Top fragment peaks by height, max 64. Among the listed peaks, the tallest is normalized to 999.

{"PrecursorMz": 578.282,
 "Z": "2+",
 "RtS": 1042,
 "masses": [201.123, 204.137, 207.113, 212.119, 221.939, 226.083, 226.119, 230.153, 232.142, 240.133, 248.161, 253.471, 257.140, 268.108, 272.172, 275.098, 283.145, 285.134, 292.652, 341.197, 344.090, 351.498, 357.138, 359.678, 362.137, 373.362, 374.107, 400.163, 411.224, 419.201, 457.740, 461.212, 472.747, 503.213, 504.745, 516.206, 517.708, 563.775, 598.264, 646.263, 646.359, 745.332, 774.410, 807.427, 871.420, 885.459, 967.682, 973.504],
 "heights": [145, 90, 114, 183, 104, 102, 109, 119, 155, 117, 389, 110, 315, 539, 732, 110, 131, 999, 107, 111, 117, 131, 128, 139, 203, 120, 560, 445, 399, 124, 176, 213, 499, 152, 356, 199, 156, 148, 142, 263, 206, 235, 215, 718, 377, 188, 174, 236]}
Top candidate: FHDVM(+15.99)VYTK
Confidence: 99%
Mods: oxidation on M5; Calculated mass: 1154.5430 Da; Bond coverage: 6 of 8; Residues the ladder does not order: V4-M5, T8-K9
Ion assignments:
ion	m/z
b2+	285.134
y7-CH4SO+	807.427
y8-CH4SO++	472.747
b3+	400.163
y3+	411.224
y2+	248.161
y7+	871.420
y8++	504.745
a2+	257.140
b5+	646.263
b6+	745.332
internal-DVM(+15.99)	362.137
y2-H2O+	230.153

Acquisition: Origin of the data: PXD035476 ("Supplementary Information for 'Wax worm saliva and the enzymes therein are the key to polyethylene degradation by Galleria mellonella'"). Sample organism: Galleria mellonella. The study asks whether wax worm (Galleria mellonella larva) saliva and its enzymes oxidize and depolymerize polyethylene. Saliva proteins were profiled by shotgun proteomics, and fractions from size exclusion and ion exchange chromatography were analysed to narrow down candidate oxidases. Recorded for this sample: material: saliva; time: larva; medium: beeswax. Enzymatic digestion was performed using trypsin. The spectra were recorded on Q Exactive HF.